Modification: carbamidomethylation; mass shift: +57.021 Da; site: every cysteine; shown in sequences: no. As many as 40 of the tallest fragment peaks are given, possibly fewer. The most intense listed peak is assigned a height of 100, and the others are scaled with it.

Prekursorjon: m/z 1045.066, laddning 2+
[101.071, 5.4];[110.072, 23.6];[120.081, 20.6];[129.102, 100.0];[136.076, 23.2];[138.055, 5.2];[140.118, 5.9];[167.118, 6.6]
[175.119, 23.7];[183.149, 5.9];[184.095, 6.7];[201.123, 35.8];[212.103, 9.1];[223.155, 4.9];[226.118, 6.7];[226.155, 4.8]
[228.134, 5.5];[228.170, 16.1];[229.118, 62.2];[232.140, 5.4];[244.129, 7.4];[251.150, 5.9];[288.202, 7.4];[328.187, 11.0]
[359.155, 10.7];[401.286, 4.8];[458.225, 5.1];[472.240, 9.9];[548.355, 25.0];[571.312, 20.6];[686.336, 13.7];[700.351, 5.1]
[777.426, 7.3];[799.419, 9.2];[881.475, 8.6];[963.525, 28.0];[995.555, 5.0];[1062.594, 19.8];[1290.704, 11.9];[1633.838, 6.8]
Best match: DLVKDDIK(+100.02)VSVNDFIIR
Estimated confidence: 99%
Calculated monoisotopic mass: 2088.1103 Da; Cleavages seen: 13 of 16; Source protein: Pyruvate dehydrogenase protein X component, mitochondrial (Pdhx, Q8BKZ9); Species: Mus musculus; Measured neutral mass: 2088.117 Da
Labelled peaks:
[101.071, 5.4] n/a;[110.072, 23.6] n/a;[120.081, 20.6] immonium F;[129.102, 100.0] n/a;[136.076, 23.2] n/a;[138.055, 5.2] n/a;[140.118, 5.9] n/a;[167.118, 6.6] n/a
[175.119, 23.7] y1;[183.149, 5.9] n/a;[184.095, 6.7] n/a;[201.123, 35.8] a2;[212.103, 9.1] n/a;[223.155, 4.9] n/a;[226.118, 6.7] n/a;[226.155, 4.8] n/a
[228.134, 5.5] n/a;[228.170, 16.1] internal-VK;[229.118, 62.2] b2;[232.140, 5.4] n/a;[244.129, 7.4] internal-KD;[251.150, 5.9] n/a;[288.202, 7.4] y2;[328.187, 11.0] b3
[359.155, 10.7] internal-KDD;[401.286, 4.8] y3;[458.225, 5.1] internal-VKDD;[472.240, 9.9] internal-KDDI;[548.355, 25.0] y4;[571.312, 20.6] b5;[686.336, 13.7] b6;[700.351, 5.1] n/a
[777.426, 7.3] y6;[799.419, 9.2] b7;[881.475, 8.6] y14++;[963.525, 28.0] y8;[995.555, 5.0] n/a;[1062.594, 19.8] y9;[1290.704, 11.9] y10;[1633.838, 6.8] y13

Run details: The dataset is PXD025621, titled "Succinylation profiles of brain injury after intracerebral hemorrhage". The sample was obtained from Mus musculus. Sample details: strain: C57BL/6; material: brain tissue; treatment: sham (saline injection); time: 3 days after surgery; extract: succinyllysine-enriched peptides. Cleaved with trypsin. Instrument: Q Exactive HF; fragmentation: HCD.